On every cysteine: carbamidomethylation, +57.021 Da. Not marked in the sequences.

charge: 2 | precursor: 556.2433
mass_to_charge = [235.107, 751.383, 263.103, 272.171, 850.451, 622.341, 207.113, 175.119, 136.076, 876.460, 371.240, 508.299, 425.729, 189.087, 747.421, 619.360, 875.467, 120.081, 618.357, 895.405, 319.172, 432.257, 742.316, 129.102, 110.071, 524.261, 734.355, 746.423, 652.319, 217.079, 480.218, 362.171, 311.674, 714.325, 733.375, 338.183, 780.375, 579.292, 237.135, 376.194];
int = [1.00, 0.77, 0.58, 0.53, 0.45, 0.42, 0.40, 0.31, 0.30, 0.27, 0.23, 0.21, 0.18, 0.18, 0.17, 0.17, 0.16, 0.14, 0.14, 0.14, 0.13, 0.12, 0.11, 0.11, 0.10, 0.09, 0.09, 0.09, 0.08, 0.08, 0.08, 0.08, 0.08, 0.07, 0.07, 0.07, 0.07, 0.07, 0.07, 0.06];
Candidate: SEDQQWYR [fairly confident]
Modifications: none
Bonds covered: 6 of 7
Observed mass: 1110.472 Da
Peptide ends: one end was not made by the enzyme
Matched peaks: 175.119 -> y_1 | 338.183 -> y_2 | 524.261 -> y_3 | 652.319 -> y_4 | 780.375 -> y_5 | 895.405 -> y_6 | 217.079 -> b_2 | 189.087 -> a_2 | 136.076 -> imm. Y

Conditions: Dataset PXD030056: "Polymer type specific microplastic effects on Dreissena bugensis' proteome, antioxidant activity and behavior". Species sampled: Dreissena rostriformis bugensis. Sample conditions: material: digestive gland. The digesting enzyme was trypsin. The instrument in this experiment was Q Exactive HF-X.